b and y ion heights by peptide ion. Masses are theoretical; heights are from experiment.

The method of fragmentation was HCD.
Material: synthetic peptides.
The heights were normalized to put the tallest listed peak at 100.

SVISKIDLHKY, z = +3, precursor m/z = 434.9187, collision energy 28
558.8242; 100% y9++
502.2822; 40% y8++
187.1077; 19% b2
458.7662; 13% y7++
788.4301; 10% y6
310.1761; 9% y2
675.3461; 7% y5
608.3585; 5% y10++
1003.5571; 5% y8
447.2350; 4% y3
560.3191; 4% y4
280.6632; 3% y4++
916.5251; 3% y7
182.0812; 2% y1
743.4298; 1% b7

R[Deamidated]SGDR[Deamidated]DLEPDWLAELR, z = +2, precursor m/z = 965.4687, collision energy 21
999.5258; 100% y8
1128.5684; 29% y9
931.4116; 27% b8
488.2827; 15% y4
886.9261; 13% y15++
787.4461; 12% y6
1356.6794; 11% y11
601.3668; 10% y5
1241.6525; 10% y10
288.2030; 9% y2
417.2456; 8% y3
175.1190; 7% y1
802.3690; 7% b7
843.4101; 7% y14++
689.2849; 4% b6
417.1729; 3% b4
902.4730; 3% y7
1513.6918; 3% b13
574.2580; 2% b5

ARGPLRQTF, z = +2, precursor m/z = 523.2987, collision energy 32
818.4519; 100% y7
326.2061; 35% b6++
228.1455; 27% b2
166.0863; 24% y1
267.1339; 21% y2
440.7592; 21% b8++
495.3038; 19% b5
761.4304; 17% y6
409.7296; 12% y7++
390.2354; 11% b7++
285.1670; 8% b3
381.2189; 7% y6++
551.2936; 7% y4
651.4049; 7% b6
487.7802; 6% y8++
382.2197; 4% b4
664.3777; 4% y5